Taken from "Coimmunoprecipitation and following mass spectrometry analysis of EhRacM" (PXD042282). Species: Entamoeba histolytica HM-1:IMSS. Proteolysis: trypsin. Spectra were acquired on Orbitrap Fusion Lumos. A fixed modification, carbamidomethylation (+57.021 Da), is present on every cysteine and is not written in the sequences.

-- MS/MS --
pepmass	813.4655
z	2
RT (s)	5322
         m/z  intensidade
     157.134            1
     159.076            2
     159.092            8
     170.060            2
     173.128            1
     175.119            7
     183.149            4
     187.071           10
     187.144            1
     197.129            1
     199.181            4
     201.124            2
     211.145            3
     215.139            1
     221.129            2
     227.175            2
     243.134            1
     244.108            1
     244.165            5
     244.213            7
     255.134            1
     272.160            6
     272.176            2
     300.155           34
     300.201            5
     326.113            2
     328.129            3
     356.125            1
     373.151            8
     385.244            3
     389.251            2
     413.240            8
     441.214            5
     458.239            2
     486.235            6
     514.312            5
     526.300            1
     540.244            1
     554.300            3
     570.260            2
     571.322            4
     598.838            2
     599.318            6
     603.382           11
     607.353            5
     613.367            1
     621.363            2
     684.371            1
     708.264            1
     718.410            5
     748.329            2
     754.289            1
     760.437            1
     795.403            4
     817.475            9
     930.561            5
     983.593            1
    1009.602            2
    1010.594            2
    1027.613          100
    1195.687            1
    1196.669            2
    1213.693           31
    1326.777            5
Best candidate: GEIIWPIVDTIITR (firm)
Mods: none
Molecular formula: C76H124N18O21
Theoretical neutral mass: 1624.9188 Da
Explained intensity: 79%
Cleavages seen: 10 of 13
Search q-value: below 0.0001
Species: Entamoeba histolytica
Neutral mass: 1624.916 Da
Residues the ladder does not order: G1-E2, T10-I11, I12-T13
Peaks accounted for:
ion	m/z
a2	159.076
imm(W)	159.092
y1	175.119
PI-28 internal	183.149
b2	187.071
TI-28 internal	187.144
TI-18 internal	197.129
II-28 internal	199.181
PI internal	211.145
TI internal	215.139
II internal	227.175
EI internal	243.134
a3	272.160
b3	300.155
a4	385.244
y3	389.251
b4	413.240
y9^2+	514.312
a5	571.322
y10-17^2+	598.838
b5	599.318
y5	603.382
y10^2+	607.353
y6	718.410
y7	817.475
y8	930.561
y9-18	1009.602
y9-17	1010.594
y9	1027.613
y10-18	1195.687
y10-17	1196.669
y10	1213.693
y11	1326.777